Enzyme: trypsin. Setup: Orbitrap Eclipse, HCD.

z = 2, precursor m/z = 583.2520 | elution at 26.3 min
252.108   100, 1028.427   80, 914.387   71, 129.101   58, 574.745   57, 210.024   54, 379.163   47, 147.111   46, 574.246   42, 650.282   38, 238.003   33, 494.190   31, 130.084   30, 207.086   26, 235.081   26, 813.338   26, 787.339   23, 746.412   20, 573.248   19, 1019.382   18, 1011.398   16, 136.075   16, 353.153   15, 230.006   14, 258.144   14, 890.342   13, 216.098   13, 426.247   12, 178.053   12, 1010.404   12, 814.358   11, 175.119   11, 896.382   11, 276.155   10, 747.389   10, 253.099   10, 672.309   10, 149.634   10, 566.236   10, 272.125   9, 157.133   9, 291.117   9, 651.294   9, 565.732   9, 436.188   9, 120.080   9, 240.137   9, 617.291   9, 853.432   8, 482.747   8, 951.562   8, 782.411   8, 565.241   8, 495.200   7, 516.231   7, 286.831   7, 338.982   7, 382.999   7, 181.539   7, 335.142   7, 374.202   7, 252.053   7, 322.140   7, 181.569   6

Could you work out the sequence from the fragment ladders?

The precursor m/z of 583.2520 at charge 2+ translates to a neutral mass of 1164.489 Da.

y ions in order from the C-terminus, measured from water plus a proton (19.018):
y1 147.111: +128.093 = K
y2 276.155: +129.044 = E
y3 379.163: +103.008 = C
y4 494.190: +115.027 = D
y? 650.282: +156.092 = a gap, perhaps R, or G + V
y? 813.338: +163.056 = Y
y? 914.387: +101.049 = T
y? 1028.427: +114.040 = N
The last y ion falls 137.07 short of MH+, which corresponds to H

b series from the N-terminal end, starting value H+ (1.007):
b2 252.108: +251.101 = a gap, perhaps H + N
b3 353.153: +101.045 = T
b5 573.248: +220.095 = a gap, perhaps G + Y
b6 672.309: +99.061 = V
b7 787.339: +115.030 = D
b8 890.342: +103.003 = C
b9 1019.382: +129.040 = E
From: last b ion; to: whole peptide (MH+ - H2O); difference: 128.10 = K

Across the two ladders, b 573.248 to the complement of y 650.282: 57.03 = G

The match is HNTYGVDCEK (calculated mass 1164.487 Da).

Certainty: high, 99%
Annotated peaks: y1-H2O = 129.101, y1-NH3 = 130.084, imm Y = 136.075, y1 = 147.111, NT internal = 216.098, b2-NH3 = 235.081, b2 = 252.108, y2-H2O = 258.144, GVD internal = 272.125, y2 = 276.155, TYG internal = 322.140, b3-H2O = 335.142, b3 = 353.153, y3 = 379.163, y4 = 494.190, b5 = 573.248, precursor-H2O 2+ = 574.246, precursor-NH3 2+ = 574.745, y6 = 650.282, b6 = 672.309, b7 = 787.339, y7 = 813.338, b8 = 890.342, y8-H2O = 896.382, y8 = 914.387, y9-NH3 = 1011.398, b9 = 1019.382, y9 = 1028.427